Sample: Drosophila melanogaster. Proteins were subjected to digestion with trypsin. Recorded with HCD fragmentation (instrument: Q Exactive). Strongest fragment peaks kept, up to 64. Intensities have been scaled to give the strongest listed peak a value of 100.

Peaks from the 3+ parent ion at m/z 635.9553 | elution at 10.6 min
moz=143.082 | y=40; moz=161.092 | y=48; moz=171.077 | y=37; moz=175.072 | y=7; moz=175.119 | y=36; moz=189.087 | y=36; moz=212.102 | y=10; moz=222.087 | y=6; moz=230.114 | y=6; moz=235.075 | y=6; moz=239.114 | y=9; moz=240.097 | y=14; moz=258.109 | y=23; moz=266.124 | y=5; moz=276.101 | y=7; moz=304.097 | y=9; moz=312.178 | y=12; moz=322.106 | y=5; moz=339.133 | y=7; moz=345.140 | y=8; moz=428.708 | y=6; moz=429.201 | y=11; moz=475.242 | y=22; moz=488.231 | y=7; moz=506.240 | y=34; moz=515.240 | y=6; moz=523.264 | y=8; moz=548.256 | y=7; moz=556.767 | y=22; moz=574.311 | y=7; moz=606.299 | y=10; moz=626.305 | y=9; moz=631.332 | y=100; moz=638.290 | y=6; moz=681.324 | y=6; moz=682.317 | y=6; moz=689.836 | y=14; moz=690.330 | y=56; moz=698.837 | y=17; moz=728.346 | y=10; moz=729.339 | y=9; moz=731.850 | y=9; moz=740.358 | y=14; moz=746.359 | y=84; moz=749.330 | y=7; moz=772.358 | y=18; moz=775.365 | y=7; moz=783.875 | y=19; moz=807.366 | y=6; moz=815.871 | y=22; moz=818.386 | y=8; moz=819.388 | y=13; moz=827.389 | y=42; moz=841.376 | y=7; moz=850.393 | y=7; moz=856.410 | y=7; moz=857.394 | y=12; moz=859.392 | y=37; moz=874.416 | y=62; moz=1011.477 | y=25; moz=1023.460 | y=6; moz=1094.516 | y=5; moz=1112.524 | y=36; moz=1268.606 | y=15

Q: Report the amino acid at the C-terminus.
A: R, arginine.

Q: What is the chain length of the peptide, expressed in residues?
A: 17 residues long.

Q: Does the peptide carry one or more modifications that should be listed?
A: Yes, namely oxidation on M5 and deamidation on N12.

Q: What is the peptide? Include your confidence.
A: STSSM(+15.99)QGVTHQN(+0.98)GVYHR
Probability: 99%

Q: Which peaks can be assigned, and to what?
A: y5 631.332, y6 746.359, y7 874.416, y12-NH3 2+ 690.330, a2 161.092, y15-CH4SO 2+ 827.389, y15 2+ 859.392, b2-H2O 171.077, y1 175.119, y9 1112.524, b2 189.087, y8 2+ 506.240, y8 1011.477, b3-H2O 258.109, y14 2+ 815.871, y9 2+ 556.767, y3 475.242, y14-CH4SO 2+ 783.875, y13 2+ 772.358, y12 2+ 698.837, y11 1268.606, y12-H2O 2+ 689.836, y13-CH4SO 2+ 740.358, y7-NH3 857.394, y2 312.178, y7-NH3 2+ 429.201, y10 2+ 606.299, TH internal 239.114, y6-NH3 729.339, SSM(+15.99)-H2O internal 304.097, b4-H2O 345.140, y15-H2O 2+ 850.393, y9-NH3 2+ 548.256, y4 574.311, M(+15.99)Q internal 276.101, SS internal 175.072, y14-NH3 2+ 807.366, SM(+15.99) internal 235.075, HQ internal 266.124, y9-H2O 1094.516, SSM(+15.99) internal 322.106

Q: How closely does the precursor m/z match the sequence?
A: The calculated m/z is 635.9551, so the error is +0.3 ppm.